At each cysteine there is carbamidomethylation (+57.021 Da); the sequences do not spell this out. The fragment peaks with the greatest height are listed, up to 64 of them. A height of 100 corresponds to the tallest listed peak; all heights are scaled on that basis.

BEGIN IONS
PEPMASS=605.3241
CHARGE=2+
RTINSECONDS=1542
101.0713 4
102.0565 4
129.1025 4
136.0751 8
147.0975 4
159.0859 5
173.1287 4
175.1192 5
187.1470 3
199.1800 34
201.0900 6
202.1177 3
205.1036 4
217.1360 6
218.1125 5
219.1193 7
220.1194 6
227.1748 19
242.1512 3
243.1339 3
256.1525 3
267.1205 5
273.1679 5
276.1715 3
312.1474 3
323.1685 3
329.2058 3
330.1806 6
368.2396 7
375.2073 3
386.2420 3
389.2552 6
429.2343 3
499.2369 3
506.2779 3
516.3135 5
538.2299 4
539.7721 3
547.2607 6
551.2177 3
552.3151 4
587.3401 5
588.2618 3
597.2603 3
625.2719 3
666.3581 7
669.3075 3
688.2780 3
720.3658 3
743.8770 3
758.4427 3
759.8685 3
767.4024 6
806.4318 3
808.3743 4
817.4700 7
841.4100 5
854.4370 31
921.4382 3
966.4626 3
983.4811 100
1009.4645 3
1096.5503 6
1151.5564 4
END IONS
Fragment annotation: {"imm(E)": 102.0565, "imm(Y)": 136.0751, "y1": 175.1192, "a2": 199.1800, "b2": 227.1748, "int. LE": 243.1339, "y2": 276.1715, "y6-H2O++": 375.2073, "y3": 389.2552, "y9-H2O++": 539.7721, "y4": 552.3151, "y5": 666.3581, "y6": 767.4024, "y7": 854.4370, "y8-NH3": 966.4626, "y8": 983.4811, "y9": 1096.5503}
Best match: LLESTNYITR (confidence 99%)
Chemical formula: C53H88N14O18
Calculated mass: 1208.6401 Da
Mass error: -5.3 ppm
Residues the ladder does not order: none

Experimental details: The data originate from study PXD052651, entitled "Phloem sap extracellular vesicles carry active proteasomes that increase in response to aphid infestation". Source species: Cucumis melo var. momordica. Recorded for this sample: material: phloem sap extracellular vesicles. Peptides were generated by digestion with trypsin. Measurements were performed with TripleTOF 5600 as the instrument.